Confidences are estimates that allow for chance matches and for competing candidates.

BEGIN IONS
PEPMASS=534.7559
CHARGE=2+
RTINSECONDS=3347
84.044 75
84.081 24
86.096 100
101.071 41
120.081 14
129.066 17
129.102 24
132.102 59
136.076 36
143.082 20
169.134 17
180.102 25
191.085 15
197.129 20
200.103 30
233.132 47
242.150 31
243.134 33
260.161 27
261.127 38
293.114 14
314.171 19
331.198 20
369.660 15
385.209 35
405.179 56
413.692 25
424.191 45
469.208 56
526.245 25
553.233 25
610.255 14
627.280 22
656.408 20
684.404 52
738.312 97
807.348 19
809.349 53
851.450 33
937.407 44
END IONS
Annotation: 132.102 y(1)+, 260.161 y(2)+, 331.198 y(3)+, 261.127 b(2)+, 424.191 b(3)+, 553.233 b(4)+, 610.255 b(5)+, 738.312 b(6)+, 809.349 b(7)+, 937.407 b(8)+, 242.150 y(2)-H2O+, 243.134 y(2)-NH3+, 314.171 y(3)-NH3+, 197.129 b(2)-CH4SO+, 233.132 a(2)+, 526.245 p-NH3++, 200.103 QA internal, 293.114 YE internal, 84.044 immonium E-H2O, 86.096 immonium L/I, 101.071 immonium Q, 136.076 immonium Y
Peptide matches: {"M[Oxidation]IYEGQAQL": "confident, 99%"}
Elemental formula: C46H73N11O16S
Monoisotopic mass: 1067.4957 Da
Mass error: +1.4 ppm
Matched intensity: 65%
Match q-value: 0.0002
From protein: E3 ubiquitin-protein ligase RNF213 (RNF213, Q63HN8)

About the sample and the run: Source organism: Homo sapiens. The sample: run type: fraction series; strain: SK-N-MC expressing HLA-A*02:01; material: cells; health: Ewing sarcoma; treatment: interferon gamma; dose: 100 IU/mL; time: 24 h; extract: HLA class I peptides (bb7.2 immunoprecipitation); fraction: 6. The experiment did not involve protease digestion of the sample. Instrument: Orbitrap Fusion; fragmentation: HCD.